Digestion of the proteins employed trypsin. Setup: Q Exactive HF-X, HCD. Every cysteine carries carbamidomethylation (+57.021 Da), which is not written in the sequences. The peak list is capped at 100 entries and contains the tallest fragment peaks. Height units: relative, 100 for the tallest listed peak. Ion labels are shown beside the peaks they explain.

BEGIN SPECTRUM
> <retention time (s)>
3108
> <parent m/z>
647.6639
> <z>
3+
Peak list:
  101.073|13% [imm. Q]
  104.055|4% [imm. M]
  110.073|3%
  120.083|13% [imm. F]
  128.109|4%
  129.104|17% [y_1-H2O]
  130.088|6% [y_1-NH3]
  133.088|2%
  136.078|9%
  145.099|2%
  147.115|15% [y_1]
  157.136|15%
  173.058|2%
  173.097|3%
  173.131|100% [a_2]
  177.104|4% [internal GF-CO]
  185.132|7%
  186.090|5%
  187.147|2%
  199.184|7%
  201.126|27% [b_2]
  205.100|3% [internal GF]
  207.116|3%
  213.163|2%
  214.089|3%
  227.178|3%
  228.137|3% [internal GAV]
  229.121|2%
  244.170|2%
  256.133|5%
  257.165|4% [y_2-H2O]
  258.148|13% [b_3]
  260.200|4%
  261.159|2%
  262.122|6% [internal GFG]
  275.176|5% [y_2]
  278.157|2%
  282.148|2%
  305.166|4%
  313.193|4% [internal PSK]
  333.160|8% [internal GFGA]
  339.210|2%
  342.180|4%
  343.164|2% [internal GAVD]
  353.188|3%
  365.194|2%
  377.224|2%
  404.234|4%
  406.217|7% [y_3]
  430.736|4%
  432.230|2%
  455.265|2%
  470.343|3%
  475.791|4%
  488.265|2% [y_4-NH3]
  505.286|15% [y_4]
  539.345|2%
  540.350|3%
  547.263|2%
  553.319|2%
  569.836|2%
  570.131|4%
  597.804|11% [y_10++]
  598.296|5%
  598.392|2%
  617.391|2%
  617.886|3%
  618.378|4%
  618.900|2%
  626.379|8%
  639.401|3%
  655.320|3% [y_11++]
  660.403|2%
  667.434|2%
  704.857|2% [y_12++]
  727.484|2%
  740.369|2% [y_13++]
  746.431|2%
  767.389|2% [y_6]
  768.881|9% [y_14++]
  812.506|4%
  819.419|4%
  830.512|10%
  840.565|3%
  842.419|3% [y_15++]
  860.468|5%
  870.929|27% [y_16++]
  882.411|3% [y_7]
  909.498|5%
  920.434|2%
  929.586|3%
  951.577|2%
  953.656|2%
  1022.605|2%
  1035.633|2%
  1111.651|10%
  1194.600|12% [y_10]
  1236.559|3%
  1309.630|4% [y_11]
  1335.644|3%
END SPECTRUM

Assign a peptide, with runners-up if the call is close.
- TVGFGAVDPSKDFDVMQK, 99%

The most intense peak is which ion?
The signal at m/z 173.131 corresponds to a_2, namely the first 2 residues (TV), charge 1+, minus CO.

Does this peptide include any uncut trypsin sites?
It contains 1, located after K11.

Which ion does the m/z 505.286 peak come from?
Ion: y_4. m/z: 505.286. Corresponds to the last 4 residues (VMQK), charge 1+.